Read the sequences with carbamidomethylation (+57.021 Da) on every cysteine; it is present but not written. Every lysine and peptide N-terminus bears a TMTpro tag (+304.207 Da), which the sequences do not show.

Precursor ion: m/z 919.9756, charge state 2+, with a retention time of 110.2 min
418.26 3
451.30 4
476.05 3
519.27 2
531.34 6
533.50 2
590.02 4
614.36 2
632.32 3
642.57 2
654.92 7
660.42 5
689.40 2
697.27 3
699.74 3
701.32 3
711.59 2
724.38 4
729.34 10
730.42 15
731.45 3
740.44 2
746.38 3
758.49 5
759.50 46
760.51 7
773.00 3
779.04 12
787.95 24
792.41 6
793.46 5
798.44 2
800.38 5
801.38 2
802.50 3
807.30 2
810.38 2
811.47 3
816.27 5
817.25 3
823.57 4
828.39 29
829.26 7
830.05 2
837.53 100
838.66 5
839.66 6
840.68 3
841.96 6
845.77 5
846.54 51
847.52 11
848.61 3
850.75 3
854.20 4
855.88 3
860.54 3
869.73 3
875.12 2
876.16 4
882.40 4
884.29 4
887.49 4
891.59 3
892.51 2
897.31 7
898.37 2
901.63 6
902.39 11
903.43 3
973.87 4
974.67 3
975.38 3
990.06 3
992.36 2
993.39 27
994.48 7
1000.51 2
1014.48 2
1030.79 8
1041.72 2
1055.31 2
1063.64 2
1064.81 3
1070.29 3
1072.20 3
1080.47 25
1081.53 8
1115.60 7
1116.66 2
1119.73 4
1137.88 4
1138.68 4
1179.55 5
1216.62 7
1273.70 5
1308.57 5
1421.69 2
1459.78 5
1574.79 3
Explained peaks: 418.26 = b1 | 531.34 = b2 | 632.32 = a3 | 660.42 = b3 | 724.38 = y6 | 759.50 = b4 | 760.51 = b4 isotope | 828.39 = b5-H2O | 829.26 = b5-H2O isotope | 846.54 = b5 | 847.52 = b5 isotope | 975.38 = y9-H2O | 993.39 = y9 | 994.48 = y9 isotope | 1000.51 = b7 | 1080.47 = y10 | 1081.53 = y10 isotope | 1115.60 = b8 | 1116.66 = b8 isotope | 1179.55 = y11 | 1216.62 = b9 | 1273.70 = b10 | 1308.57 = y12 | 1421.69 = y13 | 1459.78 = b11 | 1574.79 = b12
Leading candidate: LLEVSPGDTGWDVF 99%
Modified residues: only the fixed ones; Molecular formula: C79[13C]7H128N16[15N]2O26; Calculated monoisotopic mass: 1837.9423 Da; Precursor mass error: -3.1 ppm; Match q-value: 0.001; From protein: Gamma-tubulin complex component 3 (TUBGCP3, Q96CW5); Residues: 625-638; Organism: Homo sapiens; Observed mass: 1837.937 Da; Termini: one end was not made by the enzyme; Residues the ladder does not order: P6-G7, V13-F14

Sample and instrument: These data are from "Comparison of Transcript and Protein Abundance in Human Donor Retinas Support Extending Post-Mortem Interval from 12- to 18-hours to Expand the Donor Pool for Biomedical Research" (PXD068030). The specimen is from Homo sapiens. The sample: material: retina (macular punch inferior to fovea); mixed in multiplex: post-mortem interval 12 h and 18 h, 7 donors; fraction: high pH fraction 25% acetonitrile. Proteolytic enzyme: trypsin. Acquisition: CID on Orbitrap Eclipse. Fragment tolerance: 0.5 m/z.